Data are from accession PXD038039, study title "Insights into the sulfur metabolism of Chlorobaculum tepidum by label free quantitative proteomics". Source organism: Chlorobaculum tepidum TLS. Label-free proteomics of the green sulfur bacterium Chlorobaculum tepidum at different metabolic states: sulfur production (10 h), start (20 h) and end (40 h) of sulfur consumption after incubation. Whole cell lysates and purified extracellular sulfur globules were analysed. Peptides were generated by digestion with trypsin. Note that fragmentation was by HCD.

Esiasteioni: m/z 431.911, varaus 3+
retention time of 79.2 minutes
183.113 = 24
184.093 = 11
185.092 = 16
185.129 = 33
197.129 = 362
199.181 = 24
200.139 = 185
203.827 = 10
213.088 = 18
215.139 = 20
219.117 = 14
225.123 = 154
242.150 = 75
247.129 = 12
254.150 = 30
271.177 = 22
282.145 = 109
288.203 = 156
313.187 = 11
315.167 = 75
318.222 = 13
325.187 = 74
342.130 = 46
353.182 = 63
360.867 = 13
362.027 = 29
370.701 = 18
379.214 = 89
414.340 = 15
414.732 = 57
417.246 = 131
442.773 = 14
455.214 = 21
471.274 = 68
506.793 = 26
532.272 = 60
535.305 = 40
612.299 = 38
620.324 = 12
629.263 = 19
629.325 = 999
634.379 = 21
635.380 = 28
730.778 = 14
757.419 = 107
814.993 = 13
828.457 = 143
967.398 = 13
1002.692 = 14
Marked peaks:
629.325: y5
197.129: a2
200.139: internal AK
288.203: y2
225.123: b2
828.457: y7
417.246: y3
282.145: b3
757.419: y6
379.214: y6^2
315.167: y5^2
242.150: internal IGA
325.187: a4
471.274: y8^2
353.182: b4
532.272: y4
414.732: y7^2
342.130: internal PDE
535.305: y10^2
612.299: y5-NH3
185.129: internal AI
254.150: a3
506.793: y9^2
271.177: y2-NH3
455.214: internal PDEI
213.088: internal PD
370.701: y6-NH3^2
185.092: internal PD-CO
313.187: internal GAIA
Ranked matches:
* [-18.0106]-EIGAIAKPDEIR	moderate
Neutral mass: 1292.711 Da